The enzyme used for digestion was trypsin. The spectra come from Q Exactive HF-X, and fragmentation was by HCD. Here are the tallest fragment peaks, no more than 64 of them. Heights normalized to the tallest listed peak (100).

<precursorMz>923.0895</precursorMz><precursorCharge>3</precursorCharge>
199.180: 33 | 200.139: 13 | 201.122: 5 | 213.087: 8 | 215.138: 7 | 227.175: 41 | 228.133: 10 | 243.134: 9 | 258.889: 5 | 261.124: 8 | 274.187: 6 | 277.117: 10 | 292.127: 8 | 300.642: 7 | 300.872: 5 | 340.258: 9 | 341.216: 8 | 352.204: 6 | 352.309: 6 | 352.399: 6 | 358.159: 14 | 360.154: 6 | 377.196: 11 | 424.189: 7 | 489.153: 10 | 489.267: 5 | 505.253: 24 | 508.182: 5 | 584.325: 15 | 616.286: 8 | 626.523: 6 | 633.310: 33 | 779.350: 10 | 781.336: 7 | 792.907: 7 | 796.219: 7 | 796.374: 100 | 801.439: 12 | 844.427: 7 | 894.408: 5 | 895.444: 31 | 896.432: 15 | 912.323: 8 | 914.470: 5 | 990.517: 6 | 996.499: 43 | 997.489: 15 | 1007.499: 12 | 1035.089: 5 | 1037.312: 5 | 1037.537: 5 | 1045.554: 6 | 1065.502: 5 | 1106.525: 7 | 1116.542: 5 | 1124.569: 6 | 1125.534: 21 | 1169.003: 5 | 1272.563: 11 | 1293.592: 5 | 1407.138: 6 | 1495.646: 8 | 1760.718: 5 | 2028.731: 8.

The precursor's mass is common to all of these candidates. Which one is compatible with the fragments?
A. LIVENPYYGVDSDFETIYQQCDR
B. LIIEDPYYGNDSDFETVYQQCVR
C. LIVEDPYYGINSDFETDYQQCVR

B, that is, LIIEDPYYGNDSDFETVYQQCVR.

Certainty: secure
Marked peaks: 796.374: y6; 996.499: y8; 227.175: b2; 199.180: a2; 633.310: y5; 895.444: y7; 505.253: y4; 1125.534: y9; 584.325: b5; 358.159: int. IED; 1007.499: b8; 377.196: y3; 277.117: int. FE; 779.350: y6-NH3; 340.258: b3; 243.134: int. IE; 292.127: int. YQ; 261.124: int. PY; 616.286: y5-NH3; 1495.646: b13; 213.087: int. DP; 215.138: int. IE-CO; 274.187: y2; 201.122: int. TV; 1293.592: b11